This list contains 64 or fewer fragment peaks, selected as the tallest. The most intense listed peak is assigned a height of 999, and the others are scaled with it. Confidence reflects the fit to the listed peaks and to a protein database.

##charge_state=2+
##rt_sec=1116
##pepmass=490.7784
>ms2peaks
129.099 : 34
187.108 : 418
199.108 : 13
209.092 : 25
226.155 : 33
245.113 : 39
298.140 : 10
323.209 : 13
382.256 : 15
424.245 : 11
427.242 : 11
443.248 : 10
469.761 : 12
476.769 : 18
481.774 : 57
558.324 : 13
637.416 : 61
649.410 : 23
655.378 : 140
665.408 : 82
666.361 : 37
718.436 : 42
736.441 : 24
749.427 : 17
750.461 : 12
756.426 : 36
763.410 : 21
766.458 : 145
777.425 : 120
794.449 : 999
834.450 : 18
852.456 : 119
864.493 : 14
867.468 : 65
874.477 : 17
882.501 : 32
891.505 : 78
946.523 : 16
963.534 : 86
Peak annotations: y2 at 187.11, y8 at 852.46, b2 at 226.16, b3 at 382.26, b6 at 665.41, b7 at 794.45, b8 at 891.51, y3-H2O at 298.14, y8-H2O at 834.45, b7-NH3 at 777.43, b8-NH3 at 874.48, a6 at 637.42, a7 at 766.46, p-H2O^2+ at 481.77
Hits:
1. KPRPSVEPA, 0.99
PTMs: none
Matched intensity: 74%
Bond coverage: 6 of 8
Protein's organism: Homo sapiens
Measured neutral mass: 979.542 Da

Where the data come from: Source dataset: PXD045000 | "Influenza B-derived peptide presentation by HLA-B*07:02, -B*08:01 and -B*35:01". The sample was taken from Homo sapiens. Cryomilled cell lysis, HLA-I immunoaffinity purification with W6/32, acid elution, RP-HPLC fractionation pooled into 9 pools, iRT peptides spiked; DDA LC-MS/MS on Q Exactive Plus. Sample conditions: strain: C1R.B*07:02; material: B-lymphoblastoid cells; genotype: transfected with HLA-B*07:02; treatment: uninfected; extract: HLA class I peptides immunopurified with W6/32 antibody; fraction: pool 5. The peptides were not produced by a protease digestion step.